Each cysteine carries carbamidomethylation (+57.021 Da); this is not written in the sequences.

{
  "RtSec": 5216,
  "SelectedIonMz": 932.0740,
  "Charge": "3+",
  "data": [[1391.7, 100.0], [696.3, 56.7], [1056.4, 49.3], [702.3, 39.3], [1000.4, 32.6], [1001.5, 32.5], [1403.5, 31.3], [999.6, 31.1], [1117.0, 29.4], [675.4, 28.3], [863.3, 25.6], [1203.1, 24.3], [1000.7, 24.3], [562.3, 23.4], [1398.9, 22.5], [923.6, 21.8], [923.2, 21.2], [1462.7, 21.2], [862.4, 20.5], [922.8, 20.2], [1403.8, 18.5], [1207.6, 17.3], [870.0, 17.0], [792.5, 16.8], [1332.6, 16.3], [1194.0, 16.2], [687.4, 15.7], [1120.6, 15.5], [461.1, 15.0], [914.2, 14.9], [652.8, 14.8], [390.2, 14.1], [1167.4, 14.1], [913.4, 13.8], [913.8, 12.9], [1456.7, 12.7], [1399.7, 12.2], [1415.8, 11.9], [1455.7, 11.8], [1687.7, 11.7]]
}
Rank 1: TGPDHSMCAVFEAPSSGECVLTAGGTR (high)
Calculated monoisotopic mass: 2793.2156 Da | Explained intensity: 57% | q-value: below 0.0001 | Measured neutral mass: 2793.200 Da
Interpreted peaks:
390.2	y4
461.1	y5
562.3	y6
675.4	y7
687.4	y14-H2O^2
696.3	y14^2
702.3	b13^2
870.0	y17^2
1056.4	b10
1117.0	b21^2
1120.6	y11
1167.4	b22^2
1194.0	b23-H2O^2
1203.1	b23^2
1207.6	y12
1332.6	b12
1391.7	y14
1403.5	b13
1462.7	y15

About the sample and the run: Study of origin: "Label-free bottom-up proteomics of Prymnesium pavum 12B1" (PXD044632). Taxon: Prymnesium parvum. Proteins were subjected to digestion with trypsin. MS2 spectra: CID, acquired on Orbitrap Fusion. The fragment scans are low resolution (about ±0.5 m/z).